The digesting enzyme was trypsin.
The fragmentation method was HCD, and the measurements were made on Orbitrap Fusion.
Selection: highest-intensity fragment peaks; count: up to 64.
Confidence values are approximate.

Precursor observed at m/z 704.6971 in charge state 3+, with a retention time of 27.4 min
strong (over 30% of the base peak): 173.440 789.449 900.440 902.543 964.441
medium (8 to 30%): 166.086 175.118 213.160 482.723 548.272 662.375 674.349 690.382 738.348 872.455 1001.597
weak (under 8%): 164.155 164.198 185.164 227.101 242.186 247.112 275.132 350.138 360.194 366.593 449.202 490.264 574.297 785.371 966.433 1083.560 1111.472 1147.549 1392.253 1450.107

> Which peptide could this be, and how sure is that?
{"LKGYEVVIVM[Oxidation]PETM[Oxidation]SVER": "confident, 99%"}

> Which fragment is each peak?
175.118: y1
185.164: int(VI-CO)
213.160: int(VI)
227.101: int(PE)
242.186: b2
247.112: int(VM[Oxidation])
360.194: int(IVM[Oxidation])
449.202: int(GYEV)
482.723: y8++
490.264: y4
574.297: b5-NH3
674.349: y6-CH4SO
690.382: b6
738.348: y6
789.449: b7
900.440: y8-CH4SO
902.543: b8
964.441: y8
1001.597: b9
1111.472: y9

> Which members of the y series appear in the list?
y1, y4, y6, y8 and y9.

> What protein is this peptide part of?
Cysteine synthase (cysK, Q186F0), residues 85 to 102.

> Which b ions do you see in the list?
b2, b6, b7, b8 and b9.